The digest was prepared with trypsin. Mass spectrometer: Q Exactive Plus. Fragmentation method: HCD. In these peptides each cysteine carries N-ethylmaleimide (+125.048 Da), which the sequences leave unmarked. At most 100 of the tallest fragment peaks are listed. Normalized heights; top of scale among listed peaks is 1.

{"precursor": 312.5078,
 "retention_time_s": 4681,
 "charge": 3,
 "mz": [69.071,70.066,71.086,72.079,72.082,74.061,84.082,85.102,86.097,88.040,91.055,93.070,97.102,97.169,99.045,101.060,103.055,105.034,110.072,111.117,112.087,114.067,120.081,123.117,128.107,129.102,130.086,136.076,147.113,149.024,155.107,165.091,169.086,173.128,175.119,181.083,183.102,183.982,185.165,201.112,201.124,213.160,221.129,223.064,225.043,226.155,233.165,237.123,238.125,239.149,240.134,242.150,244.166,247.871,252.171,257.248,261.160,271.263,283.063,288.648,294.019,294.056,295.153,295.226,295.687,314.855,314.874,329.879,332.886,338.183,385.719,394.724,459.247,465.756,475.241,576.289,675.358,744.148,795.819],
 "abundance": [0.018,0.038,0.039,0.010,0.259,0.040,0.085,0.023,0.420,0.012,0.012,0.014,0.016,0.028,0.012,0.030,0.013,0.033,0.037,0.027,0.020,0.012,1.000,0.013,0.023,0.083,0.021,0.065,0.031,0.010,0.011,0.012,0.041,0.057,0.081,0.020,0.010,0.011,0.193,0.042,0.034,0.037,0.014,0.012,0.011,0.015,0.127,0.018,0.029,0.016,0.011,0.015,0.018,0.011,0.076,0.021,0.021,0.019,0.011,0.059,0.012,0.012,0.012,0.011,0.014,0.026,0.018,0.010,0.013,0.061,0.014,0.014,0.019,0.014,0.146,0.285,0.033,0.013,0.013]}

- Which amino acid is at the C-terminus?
  Arginine, R.

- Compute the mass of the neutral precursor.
  Computed: 934.502 Da. Method: (m/z − 1.00728) × 3.

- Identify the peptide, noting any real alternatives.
  1) FLVTYHR, 98%

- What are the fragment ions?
  72.082 = imm V; 74.061 = imm T; 86.097 = imm L/I; 110.072 = imm H; 112.087 = imm R-17; 120.081 = imm F; 136.076 = imm Y; 173.128 = internal VT-28; 175.119 = y1; 185.165 = internal LV-28; 201.124 = internal VT; 213.160 = internal LV; 233.165 = a2; 238.125 = y3^2; 261.160 = b2; 288.648 = y4^2; 295.153 = y2-17; 338.183 = y5^2; 385.719 = y6-18^2; 394.724 = y6^2; 475.241 = y3; 576.289 = y4; 675.358 = y5

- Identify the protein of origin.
  Phosphatidate cytidylyltransferase, photoreceptor-specific (Cds, P56079), residues 175 to 181 (shared; other genes: 1).

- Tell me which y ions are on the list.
  y1, y3, y4, y5 and y6.

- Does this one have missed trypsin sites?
  Zero missed sites.

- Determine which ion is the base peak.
  Peak at m/z 120.081, assigned imm F: the immonium ion of phenylalanine.